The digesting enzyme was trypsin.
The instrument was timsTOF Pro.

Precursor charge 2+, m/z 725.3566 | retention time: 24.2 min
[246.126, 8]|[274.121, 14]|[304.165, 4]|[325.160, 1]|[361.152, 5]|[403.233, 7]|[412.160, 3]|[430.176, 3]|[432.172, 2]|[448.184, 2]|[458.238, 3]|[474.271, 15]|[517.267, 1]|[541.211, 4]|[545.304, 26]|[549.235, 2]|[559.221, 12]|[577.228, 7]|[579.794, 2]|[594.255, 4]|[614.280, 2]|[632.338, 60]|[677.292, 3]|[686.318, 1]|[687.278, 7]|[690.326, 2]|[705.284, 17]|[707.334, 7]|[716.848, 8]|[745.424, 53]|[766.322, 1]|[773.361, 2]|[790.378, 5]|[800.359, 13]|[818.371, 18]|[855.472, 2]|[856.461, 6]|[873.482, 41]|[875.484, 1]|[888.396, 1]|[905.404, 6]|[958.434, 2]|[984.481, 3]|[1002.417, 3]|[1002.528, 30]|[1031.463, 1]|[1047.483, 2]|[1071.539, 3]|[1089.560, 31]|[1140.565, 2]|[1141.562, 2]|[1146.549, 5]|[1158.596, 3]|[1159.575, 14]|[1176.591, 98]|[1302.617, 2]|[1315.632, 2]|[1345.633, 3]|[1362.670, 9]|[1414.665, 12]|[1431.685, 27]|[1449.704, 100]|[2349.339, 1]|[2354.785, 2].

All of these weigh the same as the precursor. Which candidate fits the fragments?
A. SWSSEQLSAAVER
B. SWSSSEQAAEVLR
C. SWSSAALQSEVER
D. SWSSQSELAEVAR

Answer: A

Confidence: 99%
Ions assigned:
* 304.165 = y2
* 403.233 = y3
* 474.271 = y4
* 545.304 = y5
* 632.338 = y6
* 745.424 = y7
* 873.482 = y8
* 1002.528 = y9
* 1089.560 = y10
* 1176.591 = y11
* 1362.670 = y12
* 274.121 = b2
* 361.152 = b3
* 448.184 = b4
* 577.228 = b5
* 705.284 = b6
* 818.371 = b7
* 905.404 = b8
* 1047.483 = b10
* 1146.549 = b11
* 855.472 = y8-H2O
* 856.461 = y8-NH3
* 1071.539 = y10-H2O
* 1159.575 = y11-NH3
* 579.794 = y11-H2O(2+)
* 1345.633 = y12-NH3
* 430.176 = b4-H2O
* 559.221 = b5-H2O
* 687.278 = b6-H2O
* 800.359 = b7-H2O
* 958.434 = b9-H2O
* 246.126 = a2
* 549.235 = a5
* 677.292 = a6
* 790.378 = a7
* 716.848 = precursor-NH3(2+)
* 1449.704 = precursor
* 432.172 = int. SSEQ